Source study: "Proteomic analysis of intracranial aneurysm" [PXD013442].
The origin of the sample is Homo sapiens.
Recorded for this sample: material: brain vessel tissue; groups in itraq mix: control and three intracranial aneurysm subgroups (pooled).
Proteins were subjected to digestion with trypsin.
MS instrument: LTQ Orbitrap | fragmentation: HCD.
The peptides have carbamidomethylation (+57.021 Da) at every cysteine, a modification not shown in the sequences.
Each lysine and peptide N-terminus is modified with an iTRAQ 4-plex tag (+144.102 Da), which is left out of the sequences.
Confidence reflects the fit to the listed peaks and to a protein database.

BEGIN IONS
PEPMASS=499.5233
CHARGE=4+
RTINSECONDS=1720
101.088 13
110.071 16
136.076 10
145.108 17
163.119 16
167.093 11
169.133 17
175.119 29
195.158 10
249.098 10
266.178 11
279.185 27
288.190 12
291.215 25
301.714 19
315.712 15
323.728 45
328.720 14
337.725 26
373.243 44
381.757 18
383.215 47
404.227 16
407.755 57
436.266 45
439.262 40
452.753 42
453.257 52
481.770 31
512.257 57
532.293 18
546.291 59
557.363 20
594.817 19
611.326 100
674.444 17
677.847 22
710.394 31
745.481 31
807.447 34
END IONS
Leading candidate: KGTVACGEPPVVEHAR (confident, 99%)
Modified residues: only the fixed ones
Error: +1.5 ppm
Intensity explained: 65%
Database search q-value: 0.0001
Neutral mass: 1994.064 Da
Order not fixed by the main ion series: K1-T3, H14-A15
Marked peaks: H immonium = 110.071, tag ion = 145.108, y1 = 175.119, b3-H2O(2+) = 279.185, b3(2+) = 288.190, b4-H2O(2+) = 328.720, b4(2+) = 337.725, b5(2+) = 373.243, y3 = 383.215, y7(2+) = 404.227, y8(2+) = 452.753, b6(2+) = 453.257, b7(2+) = 481.770, y4 = 512.257, b8(2+) = 546.291, b3-H2O = 557.363, b9(2+) = 594.817, y5 = 611.326, b4 = 674.444, y6 = 710.394, b5 = 745.481, y7 = 807.447